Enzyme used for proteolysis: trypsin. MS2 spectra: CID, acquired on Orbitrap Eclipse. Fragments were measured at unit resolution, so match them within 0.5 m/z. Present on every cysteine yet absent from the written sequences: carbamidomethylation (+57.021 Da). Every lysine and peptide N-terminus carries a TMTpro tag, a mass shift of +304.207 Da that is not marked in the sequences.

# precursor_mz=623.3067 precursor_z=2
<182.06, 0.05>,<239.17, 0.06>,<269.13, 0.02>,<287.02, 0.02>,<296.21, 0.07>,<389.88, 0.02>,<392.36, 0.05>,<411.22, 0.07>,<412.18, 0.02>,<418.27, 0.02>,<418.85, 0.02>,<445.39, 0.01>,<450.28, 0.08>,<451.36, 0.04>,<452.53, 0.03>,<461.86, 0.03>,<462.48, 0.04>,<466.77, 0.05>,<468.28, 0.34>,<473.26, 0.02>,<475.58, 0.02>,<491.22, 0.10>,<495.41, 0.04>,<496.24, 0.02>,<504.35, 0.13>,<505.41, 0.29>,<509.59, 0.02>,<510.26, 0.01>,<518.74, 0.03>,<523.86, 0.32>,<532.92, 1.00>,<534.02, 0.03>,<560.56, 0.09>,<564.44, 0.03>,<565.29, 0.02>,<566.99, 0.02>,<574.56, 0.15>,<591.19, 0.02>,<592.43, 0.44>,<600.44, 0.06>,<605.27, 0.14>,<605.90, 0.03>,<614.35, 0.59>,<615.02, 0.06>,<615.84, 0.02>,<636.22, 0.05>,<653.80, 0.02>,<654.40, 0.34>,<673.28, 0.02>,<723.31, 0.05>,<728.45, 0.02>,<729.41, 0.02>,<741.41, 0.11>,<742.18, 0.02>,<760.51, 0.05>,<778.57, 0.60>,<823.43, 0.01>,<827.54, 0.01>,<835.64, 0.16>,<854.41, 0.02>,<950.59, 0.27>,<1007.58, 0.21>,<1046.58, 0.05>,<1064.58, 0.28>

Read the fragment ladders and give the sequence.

The neutral mass is 1244.599 Da for the 2+ precursor at m/z 623.3067.

Reading from the C-terminal end, the y series starts at water plus a proton (19.018):
y1 182.06: +163.04 = Y
y2 239.17: +57.11 = G
y3 296.21: +57.04 = G
y4 411.22: +115.01 = D
y5 468.28: +57.06 = G
y6 654.40: +186.12 = W
y7 741.41: +87.01 = S
y8 854.41: +113.00 = L/I
Remaining mass between the last y ion and MH+: 391.20 = S with the terminal +304.21

From the N-terminus, the b series, with one proton (1.007) as its origin:
b1 392.36: +391.35 = S with the terminal +304.21
b2 505.41: +113.05 = L/I
b3 592.43: +87.02 = S
b4 778.57: +186.14 = W
b5 835.64: +57.07 = G
b6 950.59: +114.95 = D
b7 1007.58: +56.99 = G
b8 1064.58: +57.00 = G
MH+ - H2O - last b ion: 163.02 = Y

So the match is SLSWGDGGY, and its mass works out to 1244.600 Da. Note that the steps do not separate L from I.

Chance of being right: 99%
Marked peaks: 182.06 y1 | 239.17 y2 | 296.21 y3 | 411.22 y4 | 468.28 y5 | 654.40 y6 | 741.41 y7 | 854.41 y8 | 392.36 b1 | 505.41 b2 | 592.43 b3 | 778.57 b4 | 835.64 b5 | 950.59 b6 | 1007.58 b7 | 1064.58 b8 | 450.28 y5-18 | 723.31 y7-18 | 574.56 b3-18 | 760.51 b4-18 | 1046.58 b8-18 | 564.44 a3 | 614.35 p-18^2+ | 412.18 y4 M+1